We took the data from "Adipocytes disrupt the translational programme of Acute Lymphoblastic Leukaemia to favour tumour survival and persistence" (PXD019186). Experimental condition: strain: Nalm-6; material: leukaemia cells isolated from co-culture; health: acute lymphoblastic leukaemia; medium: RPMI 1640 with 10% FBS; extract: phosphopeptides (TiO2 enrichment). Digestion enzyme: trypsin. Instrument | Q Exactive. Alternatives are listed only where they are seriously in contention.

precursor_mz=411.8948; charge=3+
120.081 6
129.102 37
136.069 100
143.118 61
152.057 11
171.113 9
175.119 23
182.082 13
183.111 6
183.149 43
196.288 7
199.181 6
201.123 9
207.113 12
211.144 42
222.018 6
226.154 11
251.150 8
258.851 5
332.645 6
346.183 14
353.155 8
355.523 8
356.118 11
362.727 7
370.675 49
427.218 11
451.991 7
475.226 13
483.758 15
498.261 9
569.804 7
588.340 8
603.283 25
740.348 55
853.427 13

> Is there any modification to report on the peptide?
Negative.

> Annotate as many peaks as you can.
143.118,a2
740.348,y6
370.675,y6++
183.149,int PL-CO
211.144,int PL
603.283,y5
175.119,y1
483.758,y8++
346.183,y3
475.226,y4
853.427,y7
427.218,y7++
171.113,b2
251.150,int IH

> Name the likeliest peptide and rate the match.
  AVPLIHQEGNR | 99%

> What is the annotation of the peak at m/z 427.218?
m/z 427.218 represents y7++, namely the last 7 residues (IHQEGNR), charge 2+.